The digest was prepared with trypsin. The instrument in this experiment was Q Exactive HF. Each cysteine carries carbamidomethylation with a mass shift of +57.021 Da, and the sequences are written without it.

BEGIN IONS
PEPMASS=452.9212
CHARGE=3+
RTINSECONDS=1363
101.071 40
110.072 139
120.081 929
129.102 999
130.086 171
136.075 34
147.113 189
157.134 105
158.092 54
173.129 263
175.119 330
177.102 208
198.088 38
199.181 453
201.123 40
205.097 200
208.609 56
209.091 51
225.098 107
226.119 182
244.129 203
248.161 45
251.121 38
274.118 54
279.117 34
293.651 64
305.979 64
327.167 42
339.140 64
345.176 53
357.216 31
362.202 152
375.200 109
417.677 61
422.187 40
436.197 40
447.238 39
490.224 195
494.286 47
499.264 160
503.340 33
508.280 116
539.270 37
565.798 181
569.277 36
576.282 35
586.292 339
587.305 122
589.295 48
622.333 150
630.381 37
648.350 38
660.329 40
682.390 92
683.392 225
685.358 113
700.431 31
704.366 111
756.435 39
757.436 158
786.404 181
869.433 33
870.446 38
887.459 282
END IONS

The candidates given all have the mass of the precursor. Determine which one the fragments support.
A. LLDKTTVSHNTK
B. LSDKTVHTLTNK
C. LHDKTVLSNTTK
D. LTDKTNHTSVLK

LLDKTTVSHNTK, labeled A. The b and y ion matches total 12 for A, 4 for B, 3 for C and 2 for D.

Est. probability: 0.99
Peak annotations:
147.11: y1
248.16: y2
362.20: y3
499.26: y4
586.29: y5
293.65: y5 2+
685.36: y6
786.40: y7
887.46: y8
508.28: y9 2+
565.80: y10 2+
622.33: y11 2+
129.10: y1-H2O
130.09: y1-NH3
345.18: y3-NH3
569.28: y5-NH3
869.43: y8-H2O
870.45: y8-NH3
199.18: a2
447.24: p-NH3 3+
339.14: internal-SHN
357.22: internal-LDK
110.07: Imm-H